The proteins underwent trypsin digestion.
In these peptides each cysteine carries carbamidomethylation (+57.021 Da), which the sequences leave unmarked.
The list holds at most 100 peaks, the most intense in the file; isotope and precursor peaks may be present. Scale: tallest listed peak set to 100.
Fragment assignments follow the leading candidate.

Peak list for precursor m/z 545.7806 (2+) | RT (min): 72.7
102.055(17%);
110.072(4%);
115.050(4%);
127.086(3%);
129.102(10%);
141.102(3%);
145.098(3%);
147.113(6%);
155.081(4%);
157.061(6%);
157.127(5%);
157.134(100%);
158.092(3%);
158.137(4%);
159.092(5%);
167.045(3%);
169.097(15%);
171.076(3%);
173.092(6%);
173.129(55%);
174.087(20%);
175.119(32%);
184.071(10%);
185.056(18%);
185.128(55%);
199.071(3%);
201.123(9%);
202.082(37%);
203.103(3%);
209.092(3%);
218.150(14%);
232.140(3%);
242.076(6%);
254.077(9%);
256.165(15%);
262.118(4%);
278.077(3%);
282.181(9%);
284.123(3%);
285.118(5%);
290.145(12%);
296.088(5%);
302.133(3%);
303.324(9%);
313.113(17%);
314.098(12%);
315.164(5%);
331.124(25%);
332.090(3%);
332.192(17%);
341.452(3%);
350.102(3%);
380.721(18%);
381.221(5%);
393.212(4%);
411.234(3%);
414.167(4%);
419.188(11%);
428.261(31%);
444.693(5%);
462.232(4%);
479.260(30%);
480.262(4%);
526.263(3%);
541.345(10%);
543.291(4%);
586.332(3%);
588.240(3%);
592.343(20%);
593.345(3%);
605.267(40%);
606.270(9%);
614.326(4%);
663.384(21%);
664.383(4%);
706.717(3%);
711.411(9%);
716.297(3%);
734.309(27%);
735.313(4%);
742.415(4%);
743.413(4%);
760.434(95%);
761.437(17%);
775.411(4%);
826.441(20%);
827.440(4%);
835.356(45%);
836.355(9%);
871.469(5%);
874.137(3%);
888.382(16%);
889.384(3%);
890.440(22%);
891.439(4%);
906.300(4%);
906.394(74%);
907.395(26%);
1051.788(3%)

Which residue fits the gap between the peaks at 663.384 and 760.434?
That is a gap of 97.050, so it matches proline (P) (residue mass 97.053).

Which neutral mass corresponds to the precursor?
Taking the proton mass 1.00728 off the m/z and then multiplying by 2 gives 1089.547 Da.

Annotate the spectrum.
102.055 (imm(E)); 129.102 (y1-H2O); 147.113 (y1); 174.087 (a2); 184.071 (b2-H2O); 185.056 (b2-NH3); 201.123 (y2-NH3); 202.082 (b2); 218.150 (y2); 282.181 (int PAI); 313.113 (b3-H2O); 314.098 (b3-NH3); 315.164 (y3-NH3); 331.124 (b3); 332.192 (y3); 380.721 (y7(2+)); 381.221 (y7(2+) iso1); 462.232 (y4-NH3); 479.260 (y4); 480.262 (y4 iso1); 543.291 (int PAIFN); 592.343 (y5); 593.345 (y5 iso1); 614.326 (int PAIFNA); 663.384 (y6); 664.383 (y6 iso1); 760.434 (y7); 761.437 (y7 iso1); 871.469 (y8-H2O)

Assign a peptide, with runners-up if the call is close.
NSEPAIFNAK
Estimated confidence: 99%
Not ruled out: none close

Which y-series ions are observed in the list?
y1, y2, y3, y4, y5, y6 and y7.

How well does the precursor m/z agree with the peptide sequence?
We calculate m/z 545.7800, so the error is +1.1 ppm.